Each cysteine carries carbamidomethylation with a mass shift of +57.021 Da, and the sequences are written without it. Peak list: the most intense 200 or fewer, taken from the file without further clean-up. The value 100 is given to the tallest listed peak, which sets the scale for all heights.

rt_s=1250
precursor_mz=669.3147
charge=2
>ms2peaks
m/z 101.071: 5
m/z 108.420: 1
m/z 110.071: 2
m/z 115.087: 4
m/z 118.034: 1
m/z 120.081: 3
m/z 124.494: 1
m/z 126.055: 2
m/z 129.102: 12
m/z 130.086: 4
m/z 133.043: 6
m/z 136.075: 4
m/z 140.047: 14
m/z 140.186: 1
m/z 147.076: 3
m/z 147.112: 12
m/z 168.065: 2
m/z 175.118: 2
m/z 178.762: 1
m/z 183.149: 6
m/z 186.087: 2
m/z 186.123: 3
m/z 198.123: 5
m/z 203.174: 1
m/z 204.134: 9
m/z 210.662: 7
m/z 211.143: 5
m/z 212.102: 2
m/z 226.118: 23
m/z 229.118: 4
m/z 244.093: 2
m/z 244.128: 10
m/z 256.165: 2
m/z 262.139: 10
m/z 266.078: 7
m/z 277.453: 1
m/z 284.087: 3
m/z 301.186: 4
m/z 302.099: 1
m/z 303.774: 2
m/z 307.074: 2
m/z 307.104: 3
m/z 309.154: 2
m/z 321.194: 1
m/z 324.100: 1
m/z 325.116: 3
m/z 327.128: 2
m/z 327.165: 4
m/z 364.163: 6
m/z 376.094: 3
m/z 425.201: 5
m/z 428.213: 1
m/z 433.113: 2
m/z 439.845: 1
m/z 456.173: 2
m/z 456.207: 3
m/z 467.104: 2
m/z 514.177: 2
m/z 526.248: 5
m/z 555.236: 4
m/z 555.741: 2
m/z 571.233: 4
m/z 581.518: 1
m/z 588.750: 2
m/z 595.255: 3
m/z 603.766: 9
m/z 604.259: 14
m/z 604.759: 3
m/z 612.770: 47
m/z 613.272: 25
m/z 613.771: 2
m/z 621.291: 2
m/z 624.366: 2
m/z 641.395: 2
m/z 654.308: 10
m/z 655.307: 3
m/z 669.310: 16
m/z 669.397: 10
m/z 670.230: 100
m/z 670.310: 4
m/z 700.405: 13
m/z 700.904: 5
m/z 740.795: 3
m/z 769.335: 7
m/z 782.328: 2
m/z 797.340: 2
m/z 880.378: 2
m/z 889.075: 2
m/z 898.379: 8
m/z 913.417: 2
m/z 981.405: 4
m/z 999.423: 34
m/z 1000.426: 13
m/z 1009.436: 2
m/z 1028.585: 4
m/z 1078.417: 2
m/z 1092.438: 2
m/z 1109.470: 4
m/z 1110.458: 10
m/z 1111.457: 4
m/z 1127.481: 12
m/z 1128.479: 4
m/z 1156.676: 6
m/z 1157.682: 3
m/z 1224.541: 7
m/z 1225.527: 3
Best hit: IPQTEDGATYDK, very strong, 99%
Molecular formula: C57H88N14O23; Intensity explained: 56%; Backbone bonds with an ion: 10 of 11
Annotated peaks:
101.071	imm Q
129.102	y1-18
130.086	y1-17
136.075	imm Y
147.112	y1
183.149	a2
198.123	internal PQ-28
211.143	b2
226.118	internal PQ
244.093	internal DGA
244.128	y2-18
262.139	y2
284.087	internal EDG-18
302.099	internal EDG
309.154	internal PQT-18
321.194	b3-18
327.165	internal PQT
425.201	y3
456.207	internal PQTE
526.248	y4
555.236	y10-18^2
555.741	y10-18^2+i
571.233	internal PQTED
603.766	y11-18^2
604.259	y11-17^2
604.759	y11-17^2+i
612.770	y11^2
613.272	y11^2+i
613.771	y11^2+2i
654.308	y6
655.307	y6+i
669.310	parent^2
769.335	y7
898.379	y8
913.417	b9
981.405	y9-18
999.423	y9
1000.426	y9+i
1109.470	y10-18
1110.458	y10-17
1111.457	y10-17+i
1127.481	y10
1128.479	y10+i
1224.541	y11

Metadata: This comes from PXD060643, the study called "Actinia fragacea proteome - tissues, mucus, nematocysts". This one is from Actinia fragacea. Recorded for this sample: material: nematocysts; extract: SDT buffer protein extract, trypsin digest. Proteins were proteolysed with trypsin. The measurements were made on Q Exactive HF.